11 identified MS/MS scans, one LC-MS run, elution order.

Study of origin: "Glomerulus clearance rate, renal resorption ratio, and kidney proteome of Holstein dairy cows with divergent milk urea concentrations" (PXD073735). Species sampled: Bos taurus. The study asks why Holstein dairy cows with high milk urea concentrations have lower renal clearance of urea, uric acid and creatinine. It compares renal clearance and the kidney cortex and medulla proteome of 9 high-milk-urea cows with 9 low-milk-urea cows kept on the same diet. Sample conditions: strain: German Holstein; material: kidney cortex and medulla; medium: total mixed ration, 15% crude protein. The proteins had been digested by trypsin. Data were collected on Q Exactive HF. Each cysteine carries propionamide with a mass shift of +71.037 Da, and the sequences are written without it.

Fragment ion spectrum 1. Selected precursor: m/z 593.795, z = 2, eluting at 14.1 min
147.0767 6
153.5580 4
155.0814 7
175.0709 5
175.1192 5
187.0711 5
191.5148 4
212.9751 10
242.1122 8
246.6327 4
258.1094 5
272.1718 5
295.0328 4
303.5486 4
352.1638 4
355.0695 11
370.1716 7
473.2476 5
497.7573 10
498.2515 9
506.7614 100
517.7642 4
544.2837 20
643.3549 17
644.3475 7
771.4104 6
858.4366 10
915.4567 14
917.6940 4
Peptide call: SSPGSQVASNPR
ID confidence: 0.99
Lower-ranked matches: n/a
PTMs: none
Monoisotopic mass: 1185.5738 Da
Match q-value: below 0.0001
Protein: 5'-3' exoribonuclease (XRN2, F1MKX7)
Residues: 447-458
Peaks accounted for: y10 2+ (506.76), y5 (544.28), y6 (643.35), y9 (915.46), y10-H2O 2+ (497.76), y8 (858.44), y10-NH3 2+ (498.25), int SPG (242.11), int PGSQ (370.17), int PG (155.08), y7 (771.41), a2 (147.08), y1 (175.12), b2 (175.07), y2 (272.17), y4 (473.25)

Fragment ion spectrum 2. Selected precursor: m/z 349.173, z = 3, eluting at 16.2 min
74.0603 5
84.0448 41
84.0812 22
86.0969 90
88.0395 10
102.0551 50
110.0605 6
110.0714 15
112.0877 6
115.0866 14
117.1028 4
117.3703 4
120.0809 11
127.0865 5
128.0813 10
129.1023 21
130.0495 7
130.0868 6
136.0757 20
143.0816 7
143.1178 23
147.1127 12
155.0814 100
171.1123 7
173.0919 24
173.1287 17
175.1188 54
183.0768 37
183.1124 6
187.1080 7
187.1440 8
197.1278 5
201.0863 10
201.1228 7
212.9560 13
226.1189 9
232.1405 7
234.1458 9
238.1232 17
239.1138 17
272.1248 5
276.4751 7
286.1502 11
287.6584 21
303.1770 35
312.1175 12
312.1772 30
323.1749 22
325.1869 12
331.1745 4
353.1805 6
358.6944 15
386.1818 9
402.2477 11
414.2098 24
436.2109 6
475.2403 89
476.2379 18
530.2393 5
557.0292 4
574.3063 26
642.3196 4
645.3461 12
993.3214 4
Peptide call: EAEAAVYHR
ID confidence: 0.99
Lower-ranked matches: n/a
PTMs: none
Monoisotopic mass: 1044.4989 Da
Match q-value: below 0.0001
Protein: Pyruvate kinase (PKLR, A0AAA9SCU3)
Residues: 427-435
Peaks accounted for: y3 (475.24), y1 (175.12), a1 (102.06), immonium E-H2O (84.04), b2-H2O (183.08), y2 (312.18), y4 (574.31), a2 (173.09), y7-H2O 2+ (414.21), int AV-CO (143.12), y5 2+ (323.17), y4 2+ (287.66), immonium Y (136.08), y3 2+ (238.12), y6 2+ (358.69), immonium H (110.07), int AA-CO (115.09), y5 (645.35), b3-H2O (312.12), b2 (201.09), int AV (171.11), int AA (143.08), immonium R-NH3 (112.09), int AEA (272.12)

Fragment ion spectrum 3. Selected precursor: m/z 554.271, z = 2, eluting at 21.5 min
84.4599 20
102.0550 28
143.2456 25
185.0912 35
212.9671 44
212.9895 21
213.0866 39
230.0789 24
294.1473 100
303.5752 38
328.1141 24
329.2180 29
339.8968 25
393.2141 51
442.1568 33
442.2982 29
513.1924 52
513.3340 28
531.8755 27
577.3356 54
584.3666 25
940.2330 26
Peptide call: ETDNAAIVM[+15.9949]K
ID confidence: 0.90
Lower-ranked matches: n/a
PTMs: oxidation on M9
Monoisotopic mass: 1106.5278 Da
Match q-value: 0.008
Protein: Glia maturation factor gamma (GMFG, Q56JZ9)
Residues: 26-35
Peaks accounted for: y2 (294.15), y5 (577.34), b5-H2O (513.19), y3 (393.21), b2-H2O (213.09), b4-H2O (442.16), y3-CH4SO (329.22), a1 (102.06), b3-H2O (328.11), int DN (230.08)

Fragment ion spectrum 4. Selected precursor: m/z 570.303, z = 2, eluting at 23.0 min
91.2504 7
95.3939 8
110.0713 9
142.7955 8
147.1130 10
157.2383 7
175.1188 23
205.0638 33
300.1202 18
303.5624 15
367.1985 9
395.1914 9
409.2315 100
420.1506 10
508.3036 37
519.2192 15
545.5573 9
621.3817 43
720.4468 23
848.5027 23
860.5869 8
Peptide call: M[+15.9949]GSQVIVPHR
ID confidence: 0.99
Lower-ranked matches: n/a
PTMs: oxidation on M1
Monoisotopic mass: 1138.5917 Da
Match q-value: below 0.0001
Protein: NADH dehydrogenase [ubiquinone] 1 alpha subcomplex subunit 9, mitochondrial (NDUFA9, P34943)
Residues: 76-85
Peaks accounted for: y3 (409.23), y5 (621.38), y4 (508.30), b2 (205.06), y7 (848.50), y1 (175.12), y6 (720.45), b5 (519.22), b4 (420.15), immonium H (110.07)

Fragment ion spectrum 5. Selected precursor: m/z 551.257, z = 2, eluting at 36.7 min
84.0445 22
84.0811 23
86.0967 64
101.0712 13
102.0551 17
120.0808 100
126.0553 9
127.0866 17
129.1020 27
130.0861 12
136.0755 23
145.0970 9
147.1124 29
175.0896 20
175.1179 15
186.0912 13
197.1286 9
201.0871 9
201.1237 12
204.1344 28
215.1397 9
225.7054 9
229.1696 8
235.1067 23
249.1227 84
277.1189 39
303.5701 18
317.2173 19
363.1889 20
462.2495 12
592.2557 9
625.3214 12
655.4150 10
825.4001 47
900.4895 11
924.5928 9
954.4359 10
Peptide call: FEAEYVTDK
ID confidence: 0.99
Lower-ranked matches: n/a
PTMs: none
Monoisotopic mass: 1100.5026 Da
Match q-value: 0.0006
Protein: Motile sperm domain containing 2 (MOSPD2, A0AAA9T770)
Residues: 26-34
Peaks accounted for: immonium F (120.08), a2 (249.12), y7 (825.40), b2 (277.12), y1 (147.11), y1-H2O (129.10), immonium Y (136.08), immonium K-NH3 (84.08), immonium E-H2O (84.04), y3 (363.19), immonium E (102.06), y5 (625.32), y4 (462.25), y1-NH3 (130.09), int VT (201.12), y8 (954.44), int EA (201.09)

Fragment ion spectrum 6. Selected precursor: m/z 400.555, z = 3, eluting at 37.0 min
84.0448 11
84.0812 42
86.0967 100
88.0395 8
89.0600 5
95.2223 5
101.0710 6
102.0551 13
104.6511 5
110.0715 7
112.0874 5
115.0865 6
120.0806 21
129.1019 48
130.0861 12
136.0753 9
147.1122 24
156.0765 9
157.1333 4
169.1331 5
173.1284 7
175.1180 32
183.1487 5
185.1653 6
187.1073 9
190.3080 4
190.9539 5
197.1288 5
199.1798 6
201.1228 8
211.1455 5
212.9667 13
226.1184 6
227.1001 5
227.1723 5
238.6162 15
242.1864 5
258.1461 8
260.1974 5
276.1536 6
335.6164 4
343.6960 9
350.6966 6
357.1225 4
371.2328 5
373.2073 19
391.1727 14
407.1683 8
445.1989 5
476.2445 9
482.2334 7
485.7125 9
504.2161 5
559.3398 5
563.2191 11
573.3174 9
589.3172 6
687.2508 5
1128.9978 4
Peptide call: KIELEDVPEK
ID confidence: 0.98
Lower-ranked matches: n/a
PTMs: none
Monoisotopic mass: 1198.6445 Da
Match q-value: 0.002
Protein: mRNA cap guanine-N(7) methyltransferase (RNMT, A6H761)
Residues: 128-137
Peaks accounted for: immonium L/I (86.10), y1-H2O (129.10), immonium K-NH3 (84.08), y1 (147.11), y3 (373.21), immonium E (102.06), y1-NH3 (130.09), immonium E-H2O (84.04), y3 2+ (187.11), immonium D (88.04), y2-H2O (258.15), y2 (276.15), b2 (242.19), b3 (371.23)

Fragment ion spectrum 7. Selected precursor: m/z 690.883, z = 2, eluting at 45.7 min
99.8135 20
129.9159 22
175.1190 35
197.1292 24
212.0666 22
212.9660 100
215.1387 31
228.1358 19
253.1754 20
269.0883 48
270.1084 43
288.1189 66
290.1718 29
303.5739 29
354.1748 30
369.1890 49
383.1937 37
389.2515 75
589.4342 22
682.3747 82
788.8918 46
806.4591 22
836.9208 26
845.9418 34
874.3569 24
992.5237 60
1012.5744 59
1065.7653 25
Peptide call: RPDAGPVLADTLR
ID confidence: 0.90
Lower-ranked matches: n/a
PTMs: none
Monoisotopic mass: 1379.7521 Da
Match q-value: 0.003
Protein: Hydroxyacid-oxoacid transhydrogenase, mitochondrial (ADHFE1, A6QP15)
Residues: 395-407
Peaks accounted for: precursor-NH3 2+ (682.37), y3 (389.25), int ADT (288.12), b10 (992.52), y10 (1012.57), b3 (369.19), int ADT-H2O (270.11), y1 (175.12), b8 (806.46)

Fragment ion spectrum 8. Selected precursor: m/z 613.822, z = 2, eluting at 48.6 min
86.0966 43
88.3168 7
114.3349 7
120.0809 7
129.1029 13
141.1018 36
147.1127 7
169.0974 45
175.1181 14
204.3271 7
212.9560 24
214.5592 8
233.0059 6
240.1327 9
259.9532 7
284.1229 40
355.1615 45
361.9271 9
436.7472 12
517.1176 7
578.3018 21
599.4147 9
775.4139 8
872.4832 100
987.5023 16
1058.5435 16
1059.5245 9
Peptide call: APADPSSLEALR
ID confidence: 0.90
Lower-ranked matches: n/a
PTMs: none
Monoisotopic mass: 1225.6303 Da
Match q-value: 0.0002
Protein: Phosphatidylinositol glycan anchor biosynthesis class G (PIGG, A0AAF6DLK5)
Residues: 641-652
Peaks accounted for: y8 (872.48), b4 (355.16), b2 (169.10), immonium L/I (86.10), int PAD (284.12), a2 (141.10), y11 2+ (578.30), y10 (1058.54), y9 (987.50), y1 (175.12), y8 2+ (436.75), b3 (240.13)

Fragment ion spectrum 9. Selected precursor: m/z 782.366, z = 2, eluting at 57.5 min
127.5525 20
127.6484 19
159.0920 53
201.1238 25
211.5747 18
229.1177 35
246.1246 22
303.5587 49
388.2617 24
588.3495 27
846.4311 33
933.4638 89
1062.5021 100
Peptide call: DLSWESEETAAAVR
ID confidence: 0.90
Lower-ranked matches: n/a
PTMs: none
Monoisotopic mass: 1562.7213 Da
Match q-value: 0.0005
Protein: Solute carrier family 13 (Sodium-dependent dicarboxylate transporter), member 3 (SLC13A3, A1A4I3)
Residues: 171-184
Peaks accounted for: y10 (1062.50), y9 (933.46), immonium W (159.09), b2 (229.12), y8 (846.43), y6 (588.35), a2 (201.12)

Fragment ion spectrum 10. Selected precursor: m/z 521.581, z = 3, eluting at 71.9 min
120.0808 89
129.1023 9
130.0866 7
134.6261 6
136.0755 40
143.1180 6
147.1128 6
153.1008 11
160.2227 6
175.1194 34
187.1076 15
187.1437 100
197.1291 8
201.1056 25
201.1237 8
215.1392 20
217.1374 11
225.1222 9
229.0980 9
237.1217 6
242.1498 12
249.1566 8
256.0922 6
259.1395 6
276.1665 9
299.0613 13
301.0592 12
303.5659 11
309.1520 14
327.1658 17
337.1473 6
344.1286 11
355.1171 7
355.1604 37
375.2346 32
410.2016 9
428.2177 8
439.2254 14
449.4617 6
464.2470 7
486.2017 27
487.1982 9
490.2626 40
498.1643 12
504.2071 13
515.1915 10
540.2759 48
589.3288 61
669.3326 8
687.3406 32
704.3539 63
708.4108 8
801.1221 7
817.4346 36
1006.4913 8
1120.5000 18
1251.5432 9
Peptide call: TIPMDGNFFTYTR
ID confidence: 0.99
Lower-ranked matches: n/a
PTMs: none
Monoisotopic mass: 1561.7235 Da
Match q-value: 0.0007
Protein: Aldehyde dehydrogenase 1A1 (ALDH1A1, P48644)
Residues: 144-156
Peaks accounted for: a2 (187.14), immonium F (120.08), y4 (540.28), immonium Y (136.08), y1 (175.12), y5 (687.34), int PM-CO (201.11), b2 (215.14), y9 (1120.50), y3 (439.23), int PMD (344.13), int PMDGN (515.19), y2 (276.17), y10 (1251.54), int PM (229.10), b2-H2O (197.13), y5-H2O (669.33), y2-NH3 (259.14)
Probably co-isolated: EGSVMLQIDVDTVR, 3+, precursor 521.27. Ions: y3 (375.23), y4 (490.26), b5 (504.21), y5 (589.33), y6 (704.35), y7 (817.43)

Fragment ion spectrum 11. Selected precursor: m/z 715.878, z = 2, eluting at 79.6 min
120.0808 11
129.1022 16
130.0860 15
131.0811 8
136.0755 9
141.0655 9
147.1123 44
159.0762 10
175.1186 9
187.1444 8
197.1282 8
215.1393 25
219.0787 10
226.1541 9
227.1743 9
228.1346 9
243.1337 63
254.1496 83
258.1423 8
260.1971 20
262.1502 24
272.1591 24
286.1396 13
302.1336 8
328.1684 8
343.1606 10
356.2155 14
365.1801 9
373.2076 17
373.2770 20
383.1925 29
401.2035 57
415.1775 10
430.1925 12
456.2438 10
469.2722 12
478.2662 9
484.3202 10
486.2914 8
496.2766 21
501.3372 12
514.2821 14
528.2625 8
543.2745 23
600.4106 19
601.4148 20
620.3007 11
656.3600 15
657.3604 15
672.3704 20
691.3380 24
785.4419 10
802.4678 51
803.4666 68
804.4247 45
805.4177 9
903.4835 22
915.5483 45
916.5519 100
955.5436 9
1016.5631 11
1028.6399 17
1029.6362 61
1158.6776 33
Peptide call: DGIELVIASVGDSR
ID confidence: 0.90
Lower-ranked matches: n/a
PTMs: none
Monoisotopic mass: 1429.7413 Da
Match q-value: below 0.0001
Protein: Protein phosphatase Mn(2+)-dependent 1K (PPM1K, Q2PC20)
Residues: 197-210
Peaks accounted for: y8 (804.42), y7 (691.34), y2 (262.15), y9 (903.48), b3 (286.14), y10 (1016.56), y6 (620.30), b4 (415.18), y1 (175.12), a3 (258.14), b5 (528.26)
Probably co-isolated: GTIEILSDVQLIK, 2+, precursor 714.92. Ions: y1 (147.11), b2 (159.08), y2 (260.20), b3 (272.16), y3 (373.28), b4 (401.20), y4 (501.34), b5 (514.28), y5 (600.41), y7 (802.47), y8 (915.55)